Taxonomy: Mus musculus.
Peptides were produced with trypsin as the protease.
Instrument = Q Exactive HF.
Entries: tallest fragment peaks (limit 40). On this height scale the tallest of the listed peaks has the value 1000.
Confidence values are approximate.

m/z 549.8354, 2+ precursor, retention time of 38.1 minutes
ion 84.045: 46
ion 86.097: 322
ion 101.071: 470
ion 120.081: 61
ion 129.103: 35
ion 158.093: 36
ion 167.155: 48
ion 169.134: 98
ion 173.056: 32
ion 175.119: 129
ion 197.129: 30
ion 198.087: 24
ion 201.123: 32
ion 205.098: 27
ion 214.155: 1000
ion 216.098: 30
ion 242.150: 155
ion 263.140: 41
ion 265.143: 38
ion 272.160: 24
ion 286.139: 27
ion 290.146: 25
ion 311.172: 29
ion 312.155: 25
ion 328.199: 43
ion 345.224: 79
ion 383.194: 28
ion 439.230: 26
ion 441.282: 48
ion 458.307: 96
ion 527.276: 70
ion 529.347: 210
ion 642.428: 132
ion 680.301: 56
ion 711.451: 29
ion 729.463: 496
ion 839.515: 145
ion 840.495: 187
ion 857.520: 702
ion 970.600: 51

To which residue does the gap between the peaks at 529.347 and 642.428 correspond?
The gap comes to 113.081. The residue that fits is leucine or isoleucine (L/I), residue mass 113.084.

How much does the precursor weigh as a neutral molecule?
1097.656 Da, where the mass equals 2 times (m/z − 1.00728).

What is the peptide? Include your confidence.
(cam)-ALQSLALGLR (very likely, 85%)

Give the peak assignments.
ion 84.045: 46 [imm Q-NH3]
ion 86.097: 322 [imm L/I]
ion 101.071: 470 [a1]
ion 120.081: 61 [unknown]
ion 129.103: 35 [unknown]
ion 158.093: 36 [y1-NH3]
ion 167.155: 48 [unknown]
ion 169.134: 98 [unknown]
ion 173.056: 32 [unknown]
ion 175.119: 129 [y1]
ion 197.129: 30 [unknown]
ion 198.087: 24 [internal-QS-H2O]
ion 201.123: 32 [internal-SL]
ion 205.098: 27 [unknown]
ion 214.155: 1000 [a2]
ion 216.098: 30 [internal-QS]
ion 242.150: 155 [b2]
ion 263.140: 41 [unknown]
ion 265.143: 38 [unknown]
ion 272.160: 24 [internal-SLA]
ion 286.139: 27 [unknown]
ion 290.146: 25 [unknown]
ion 311.172: 29 [unknown]
ion 312.155: 25 [unknown]
ion 328.199: 43 [y3-NH3]
ion 345.224: 79 [y3]
ion 383.194: 28 [unknown]
ion 439.230: 26 [b4-H2O]
ion 441.282: 48 [y4-NH3]
ion 458.307: 96 [y4]
ion 527.276: 70 [unknown]
ion 529.347: 210 [y5]
ion 642.428: 132 [y6]
ion 680.301: 56 [unknown]
ion 711.451: 29 [y7-H2O]
ion 729.463: 496 [y7]
ion 839.515: 145 [y8-H2O]
ion 840.495: 187 [y8-NH3]
ion 857.520: 702 [y8]
ion 970.600: 51 [y9]

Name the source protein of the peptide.
Ras GTPase-activating-like protein IQGAP1 (Iqgap1, Q9JKF1), residues 327 to 336; the same sequence is also encoded elsewhere (other genes: 1).

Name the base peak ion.
You are looking at a2 at m/z 214.155, which corresponds to the first 2 residues (AL), charge 1+, minus CO.

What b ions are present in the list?
b2.